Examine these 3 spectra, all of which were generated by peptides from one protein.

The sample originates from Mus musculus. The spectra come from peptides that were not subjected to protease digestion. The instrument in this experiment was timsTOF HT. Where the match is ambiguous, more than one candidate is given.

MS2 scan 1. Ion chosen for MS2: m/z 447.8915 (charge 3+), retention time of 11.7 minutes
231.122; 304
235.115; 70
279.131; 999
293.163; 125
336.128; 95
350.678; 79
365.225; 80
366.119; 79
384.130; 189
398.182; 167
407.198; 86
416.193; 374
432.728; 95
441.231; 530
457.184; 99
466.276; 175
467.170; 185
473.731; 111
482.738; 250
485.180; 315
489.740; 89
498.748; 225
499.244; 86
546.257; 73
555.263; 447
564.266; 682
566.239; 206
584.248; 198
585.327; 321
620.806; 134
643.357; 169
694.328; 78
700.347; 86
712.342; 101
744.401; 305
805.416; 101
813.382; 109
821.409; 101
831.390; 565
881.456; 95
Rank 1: TIMDHTVKHPY 99%
Peak assignments: 279.131 [y2], 564.266 [y9++], 441.231 [y7++], 555.263 [y9-H2O++], 416.193 [y3], 485.180 [internal MDHT], 744.401 [y6], 498.748 [y8++], 384.130 [internal MDH], 466.276 [internal HTVK], 643.357 [y5], 398.182 [y3-H2O], 620.806 [y10++], 881.456 [y7], 432.728 [y7-NH3++], 489.740 [y8-H2O++], 365.225 [internal VKH]

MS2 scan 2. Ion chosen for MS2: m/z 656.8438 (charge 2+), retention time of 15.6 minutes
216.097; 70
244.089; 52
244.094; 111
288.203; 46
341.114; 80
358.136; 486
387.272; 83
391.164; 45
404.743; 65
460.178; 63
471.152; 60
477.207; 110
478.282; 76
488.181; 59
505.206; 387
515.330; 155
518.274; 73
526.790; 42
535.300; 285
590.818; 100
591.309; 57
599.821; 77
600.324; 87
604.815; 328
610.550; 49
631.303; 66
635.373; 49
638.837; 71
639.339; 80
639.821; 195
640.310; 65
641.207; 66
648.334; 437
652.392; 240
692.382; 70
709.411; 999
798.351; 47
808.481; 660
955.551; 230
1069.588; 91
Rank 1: NENFVGHQVLR 99%
Peak assignments: 709.411 [y6], 808.481 [y7], 358.136 [b3], 648.334 [prec-NH3++], 505.206 [b4], 535.300 [y9++], 652.392 [y5], 955.551 [y8], 515.330 [y4], 244.094 [b2], 477.207 [a4], 590.818 [y10-H2O++], 1069.588 [y9], 600.324 [y10++ isotope], 387.272 [y3], 341.114 [b3-NH3], 599.821 [y10++], 478.282 [y8++], 216.097 [a2], 692.382 [y6-NH3], 404.743 [y7++], 488.181 [b4-NH3], 591.309 [y10-NH3++], 798.351 [b7], 288.203 [y2], 391.164 [b7-NH3++], 526.790 [y9-NH3++]

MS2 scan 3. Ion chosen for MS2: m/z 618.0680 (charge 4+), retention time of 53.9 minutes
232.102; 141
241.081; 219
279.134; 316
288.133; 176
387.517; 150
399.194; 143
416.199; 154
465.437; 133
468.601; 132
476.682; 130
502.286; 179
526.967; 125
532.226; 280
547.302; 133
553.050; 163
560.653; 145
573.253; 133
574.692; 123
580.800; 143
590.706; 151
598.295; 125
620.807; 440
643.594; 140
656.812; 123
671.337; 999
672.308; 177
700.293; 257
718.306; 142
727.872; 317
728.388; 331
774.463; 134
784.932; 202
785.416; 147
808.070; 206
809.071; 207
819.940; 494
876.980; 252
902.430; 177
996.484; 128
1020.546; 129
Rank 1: TAEETWLALLTIMDHTVKHPY 99%
Peak assignments: 671.337 [y11++], 819.940 [y14++], 620.807 [y10++], 727.872 [y12++], 279.134 [y2], 532.226 [b5], 700.293 [b6-H2O], 902.430 [b8], 288.133 [internal TW], 416.199 [y3], 718.306 [b6], 996.484 [y8]

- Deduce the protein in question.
  Carboxypeptidase A1 (Cpa1, Q7TPZ8).

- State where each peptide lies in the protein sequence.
  NENFVGHQVLR (17-27), TAEETWLALLTIMDHTVKHPY (399-419), TIMDHTVKHPY (409-419).

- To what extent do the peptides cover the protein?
  Sequence coverage is 8% (32 of 419 residues).